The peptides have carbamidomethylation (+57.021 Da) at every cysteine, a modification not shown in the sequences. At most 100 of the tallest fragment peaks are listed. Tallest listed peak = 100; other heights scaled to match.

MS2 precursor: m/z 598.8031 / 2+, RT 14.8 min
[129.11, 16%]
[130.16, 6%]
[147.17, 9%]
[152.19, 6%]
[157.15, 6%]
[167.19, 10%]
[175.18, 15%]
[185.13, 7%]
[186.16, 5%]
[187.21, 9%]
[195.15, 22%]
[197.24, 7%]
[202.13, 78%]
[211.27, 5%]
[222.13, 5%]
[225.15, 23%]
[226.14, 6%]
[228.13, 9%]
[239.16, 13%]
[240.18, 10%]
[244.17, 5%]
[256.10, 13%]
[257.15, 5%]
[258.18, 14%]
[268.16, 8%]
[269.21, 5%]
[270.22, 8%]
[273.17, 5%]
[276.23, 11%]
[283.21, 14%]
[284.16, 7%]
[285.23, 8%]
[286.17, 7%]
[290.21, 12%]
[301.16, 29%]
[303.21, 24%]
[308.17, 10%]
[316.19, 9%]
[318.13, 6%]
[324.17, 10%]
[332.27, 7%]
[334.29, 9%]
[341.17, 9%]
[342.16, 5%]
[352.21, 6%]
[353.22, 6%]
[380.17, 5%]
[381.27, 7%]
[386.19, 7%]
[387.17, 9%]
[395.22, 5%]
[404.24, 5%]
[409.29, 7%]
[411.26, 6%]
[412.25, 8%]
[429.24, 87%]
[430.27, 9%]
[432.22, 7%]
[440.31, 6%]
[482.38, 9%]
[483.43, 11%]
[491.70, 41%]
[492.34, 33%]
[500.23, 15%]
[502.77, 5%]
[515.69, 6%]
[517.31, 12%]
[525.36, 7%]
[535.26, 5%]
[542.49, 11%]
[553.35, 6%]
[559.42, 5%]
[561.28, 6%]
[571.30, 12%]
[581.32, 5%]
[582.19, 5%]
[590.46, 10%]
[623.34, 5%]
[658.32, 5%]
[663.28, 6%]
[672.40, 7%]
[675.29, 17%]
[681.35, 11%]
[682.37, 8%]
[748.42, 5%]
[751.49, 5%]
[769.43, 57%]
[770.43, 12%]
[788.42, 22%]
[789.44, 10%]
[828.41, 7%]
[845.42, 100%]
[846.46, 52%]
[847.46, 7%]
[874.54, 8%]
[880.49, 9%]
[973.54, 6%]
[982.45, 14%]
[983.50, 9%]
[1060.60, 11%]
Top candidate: LTHGLNEEQR
ID confidence: secure
PTMs: none
Chemical formula: C49H81N17O18
Calculated mass: 1195.5945 Da
Precursor mass error: -2.4 ppm
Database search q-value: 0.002
Protein match: Importin-7 (IPO7, O95373)
Protein's organism: Homo sapiens
Cleavage: one end was not made by the enzyme
Residues the ladder does not order: none
Assigned peaks:
m/z 157.15: y(1)-H2O
m/z 175.18: y(1)
m/z 187.21: a(2)
m/z 197.24: b(2)-H2O
m/z 285.23: y(2)-H2O
m/z 303.21: y(2)
m/z 324.17: a(3)
m/z 334.29: b(3)-H2O
m/z 352.21: b(3)
m/z 381.27: a(4)
m/z 409.29: b(4)
m/z 432.22: y(3)
m/z 491.70: y(8)²⁺
m/z 542.49: y(9)²⁺
m/z 561.28: y(4)
m/z 658.32: y(5)-NH3
m/z 675.29: y(5)
m/z 748.42: b(7)-NH3
m/z 788.42: y(6)
m/z 789.44: y(6)+i
m/z 828.41: y(7)-NH3
m/z 845.42: y(7)
m/z 846.46: y(7)+i
m/z 982.45: y(8)
m/z 983.50: y(8)+i

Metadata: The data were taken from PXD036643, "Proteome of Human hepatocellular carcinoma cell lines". The sample material stems from Homo sapiens. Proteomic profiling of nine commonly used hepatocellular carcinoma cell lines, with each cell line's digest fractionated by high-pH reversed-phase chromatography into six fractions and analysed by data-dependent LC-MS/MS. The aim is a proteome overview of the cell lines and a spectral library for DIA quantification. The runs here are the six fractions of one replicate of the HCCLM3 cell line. Conditions of this sample: run type: fraction series; strain: HCCLM3; material: cultured cells; health: hepatocellular carcinoma; medium: DMEM with 10% fetal bovine serum; extract: whole-cell lysate tryptic peptides, high-pH reversed-phase fractionated; fraction: 1. Digestion enzyme: trypsin. The instrument in this experiment was Q Exactive HF; ions were fragmented by HCD. Fragment m/z values are accurate only to about 0.5.